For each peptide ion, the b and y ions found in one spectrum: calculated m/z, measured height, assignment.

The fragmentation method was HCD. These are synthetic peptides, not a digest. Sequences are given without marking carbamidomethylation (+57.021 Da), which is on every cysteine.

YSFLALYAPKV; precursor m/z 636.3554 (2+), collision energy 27
118.086;50 (y1)
246.181;80 (y2)
251.103;370 (b2)
343.234;800 (y3)
398.171;270 (b3)
414.271;340 (y4)
511.255;80 (b4)
577.334;420 (y5)
582.292;100 (b5)
690.419;450 (y6)
695.376;70 (b6)
761.456;1000 (y7)
874.540;540 (y8)
1021.608;630 (y9)
1108.640;300 (y10)

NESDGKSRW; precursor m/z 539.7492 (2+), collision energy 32
205.097;20 (y1)
244.093;340 (b2)
317.177;130 (y5 2+)
331.125;50 (b3)
361.198;50 (y2)
374.690;50 (y6 2+)
418.206;370 (y7 2+)
437.704;50 (b8 2+)
446.152;30 (b4)
448.230;320 (y3)
482.728;180 (y8 2+)
576.325;80 (y4)
633.347;500 (y5)
748.374;330 (y6)
835.406;1000 (y7)
964.448;70 (y8)

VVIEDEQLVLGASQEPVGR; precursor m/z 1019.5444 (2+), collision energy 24
175.119;30 (y1)
199.144;90 (b2)
232.140;130 (y2)
312.228;50 (b3)
428.262;480 (y4)
441.271;40 (b4)
556.298;50 (b5)
557.304;170 (y5)
685.363;110 (y6)
772.395;380 (y7)
813.399;190 (b7)
843.432;200 (y8)
900.453;1000 (y9)
920.476;20 (y17 2+)
926.483;420 (b8)
1013.537;680 (y10)
1025.551;340 (b9)
1112.606;340 (y11)
1138.635;130 (b10)
1195.657;40 (b11)
1225.690;130 (y12)
1266.694;60 (b12)
1353.749;80 (y13)
1482.791;40 (y14)
1597.818;40 (y15)
1610.827;40 (b15)
1726.861;30 (y16)

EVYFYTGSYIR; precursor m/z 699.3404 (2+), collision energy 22
175.119;50 (y1)
229.118;350 (b2)
288.203;30 (y2)
392.182;270 (b3)
430.219;20 (y7 2+)
451.266;50 (y3)
503.753;60 (y8 2+)
538.298;80 (y4)
539.250;120 (b4)
585.285;320 (y9 2+)
595.320;420 (y5)
634.819;10 (y10 2+)
696.367;760 (y6)
702.313;70 (b5)
803.361;30 (b6)
859.431;1000 (y7)
1006.499;550 (y8)
1169.563;530 (y9)

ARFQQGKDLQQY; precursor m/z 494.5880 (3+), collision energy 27
182.081;1000 (y1)
228.146;220 (b2)
252.140;110 (b4 2+)
310.140;190 (y2)
316.169;90 (b5 2+)
344.680;20 (b6 2+)
375.214;110 (b3)
408.727;40 (b7 2+)
466.241;390 (b8 2+)
503.272;690 (b4)
522.783;790 (b9 2+)
586.812;910 (b10 2+)
631.331;580 (b5)
650.841;430 (b11 2+)
688.353;240 (b6)
816.448;100 (b7)
851.426;50 (y7)
931.474;100 (b8)

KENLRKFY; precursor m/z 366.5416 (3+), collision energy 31
182.081;1000 (y1)
307.176;20 (y4 2+)
321.190;110 (b5 2+)
329.150;170 (y2)
363.719;80 (y5 2+)
385.238;110 (b6 2+)
420.740;240 (y6 2+)
457.245;50 (y3)
458.772;70 (b7 2+)
485.261;700 (y7 2+)
613.346;100 (y4)
641.373;510 (b5)
726.430;130 (y5)
840.473;50 (y6)

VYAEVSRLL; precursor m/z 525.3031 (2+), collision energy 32
263.139;220 (b2)
334.176;50 (b3)
401.287;20 (y3)
463.219;20 (b4)
488.319;140 (y4)
587.388;230 (y5)
716.430;300 (y6)
787.467;1000 (y7)
805.420;20 (b7)
950.531;180 (y8)

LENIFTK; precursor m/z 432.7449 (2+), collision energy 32
147.113;290 (y1)
243.134;490 (b2)
248.160;650 (y2)
357.177;440 (b3)
376.203;30 (y6 2+)
395.229;1000 (y3)
508.313;210 (y4)
622.356;990 (y5)
751.398;970 (y6)

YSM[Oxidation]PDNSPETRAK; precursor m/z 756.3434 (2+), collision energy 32
218.150;10 (y2)
251.103;50 (b2)
374.251;10 (y3)
398.138;140 (b3)
451.738;20 (y8 2+)
475.299;110 (y4)
557.778;320 (y10 2+)
631.296;180 (y11 2+)
674.812;90 (y12 2+)
701.394;280 (y6)
788.426;180 (y7)
902.469;240 (y8)
1017.496;60 (y9)
1114.549;1000 (y10)

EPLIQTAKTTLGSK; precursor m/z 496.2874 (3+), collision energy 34
147.113;708 (y1)
227.103;42 (b2)
234.145;229 (y2)
291.166;333 (y3)
367.724;146 (y7 2+)
403.243;104 (y8 2+)
404.250;188 (y4)
453.271;250 (b4)
453.766;521 (y9 2+)
505.298;229 (y5)
517.796;938 (y10 2+)
574.338;1000 (y11 2+)
606.346;583 (y6)
630.880;562 (y12 2+)
679.406;42 (y13 2+)
734.441;271 (y7)
805.478;292 (y8)
906.525;458 (y9)
1034.584;167 (y10)

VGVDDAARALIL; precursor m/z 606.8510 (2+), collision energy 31
132.102;160 (y1)
157.097;250 (b2)
245.186;380 (y2)
256.166;150 (b3)
371.193;120 (b4)
392.701;80 (b8 2+)
428.220;650 (b9 2+)
484.762;240 (b10 2+)
486.219;60 (b5)
541.304;30 (b11 2+)
585.408;80 (y5)
656.445;240 (y6)
727.482;300 (y7)
784.395;140 (b8)
842.509;400 (y8)
855.432;420 (b9)
957.536;920 (y9)
968.516;1000 (b10)
1056.605;110 (y10)
1081.600;190 (b11)
1113.626;410 (y11)